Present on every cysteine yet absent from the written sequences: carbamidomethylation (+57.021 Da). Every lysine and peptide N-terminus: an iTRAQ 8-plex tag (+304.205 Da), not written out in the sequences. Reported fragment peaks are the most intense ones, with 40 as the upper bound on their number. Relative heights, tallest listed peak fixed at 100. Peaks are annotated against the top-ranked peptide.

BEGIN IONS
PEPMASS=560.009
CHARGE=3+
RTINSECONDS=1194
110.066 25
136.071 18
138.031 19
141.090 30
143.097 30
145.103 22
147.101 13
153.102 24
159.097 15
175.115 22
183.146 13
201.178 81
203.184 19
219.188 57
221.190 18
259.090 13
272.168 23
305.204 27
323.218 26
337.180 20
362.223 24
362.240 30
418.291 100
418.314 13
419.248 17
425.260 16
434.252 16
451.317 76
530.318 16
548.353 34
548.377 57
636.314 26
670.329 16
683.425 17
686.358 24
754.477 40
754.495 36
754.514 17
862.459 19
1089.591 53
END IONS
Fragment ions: 418.29 b1 | 451.32 y1 | 548.38 y2 | 754.48 b5
Proposed sequence: LPPAAFASAPK 0.90
Elemental formula: C65[13C]14H128N18[15N]2O19 | Cleavages seen: 4 of 10 | Protein match: RRM domain-containing protein (Ahy_Scaffold1g107411, A0A444WVS5) | Protein's organism: Arachis hypogaea | Observed mass: 1677.005 Da | Order not fixed by the main ion series: P2-A5, F6-A9

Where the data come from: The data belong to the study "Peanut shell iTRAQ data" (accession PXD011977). Sample species: Arachis hypogaea. The sample: run type: fraction series; material: shell; extract: high-pH reversed-phase peptide fraction; itraq channels: mixed treatment conditions. Cleaved with trypsin. The instrument used was TripleTOF 5600.